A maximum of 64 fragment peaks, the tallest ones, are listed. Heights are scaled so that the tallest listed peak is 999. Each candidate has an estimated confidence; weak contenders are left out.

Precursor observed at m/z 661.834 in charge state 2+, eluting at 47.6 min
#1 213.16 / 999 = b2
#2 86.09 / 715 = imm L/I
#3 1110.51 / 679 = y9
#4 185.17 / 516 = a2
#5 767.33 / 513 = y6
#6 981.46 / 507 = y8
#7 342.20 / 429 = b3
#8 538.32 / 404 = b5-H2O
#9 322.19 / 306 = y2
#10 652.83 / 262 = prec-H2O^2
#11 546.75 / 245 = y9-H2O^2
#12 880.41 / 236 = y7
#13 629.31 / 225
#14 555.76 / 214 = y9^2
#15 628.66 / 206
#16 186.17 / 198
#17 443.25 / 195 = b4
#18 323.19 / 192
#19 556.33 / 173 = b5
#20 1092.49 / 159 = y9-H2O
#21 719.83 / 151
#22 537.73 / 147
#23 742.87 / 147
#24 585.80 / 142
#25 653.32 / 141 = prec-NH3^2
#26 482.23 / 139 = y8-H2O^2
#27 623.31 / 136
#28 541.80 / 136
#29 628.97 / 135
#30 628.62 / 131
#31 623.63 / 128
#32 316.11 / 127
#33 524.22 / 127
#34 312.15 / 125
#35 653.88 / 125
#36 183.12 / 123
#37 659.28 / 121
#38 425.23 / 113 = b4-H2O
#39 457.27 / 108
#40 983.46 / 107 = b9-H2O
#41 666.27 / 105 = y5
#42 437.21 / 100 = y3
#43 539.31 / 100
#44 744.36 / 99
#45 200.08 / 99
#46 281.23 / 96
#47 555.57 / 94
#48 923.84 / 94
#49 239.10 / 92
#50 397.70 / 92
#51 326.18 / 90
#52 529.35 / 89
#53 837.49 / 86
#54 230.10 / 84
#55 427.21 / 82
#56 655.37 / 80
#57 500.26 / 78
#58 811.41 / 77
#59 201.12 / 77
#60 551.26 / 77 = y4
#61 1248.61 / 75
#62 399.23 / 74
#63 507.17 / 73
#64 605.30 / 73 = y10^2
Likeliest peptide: LVETLTDNDFR, 0.99
Formula: C57H91N15O21
Calculated monoisotopic mass: 1321.6514 Da
Intensity explained: 61%
Backbone bonds with an ion: 9 of 10
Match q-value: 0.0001
Measured neutral mass: 1321.653 Da

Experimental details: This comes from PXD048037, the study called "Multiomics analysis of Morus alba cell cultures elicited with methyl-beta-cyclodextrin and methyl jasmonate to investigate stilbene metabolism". In terms of species, the sample is from Morus alba. Sample conditions: material: suspension culture cells; extract: total protein, phenol extraction, tryptic digest. The digesting enzyme was trypsin. Mass spectrometer: 6550 iFunnel Q-TOF LC/MS. Fragmentation method: CID.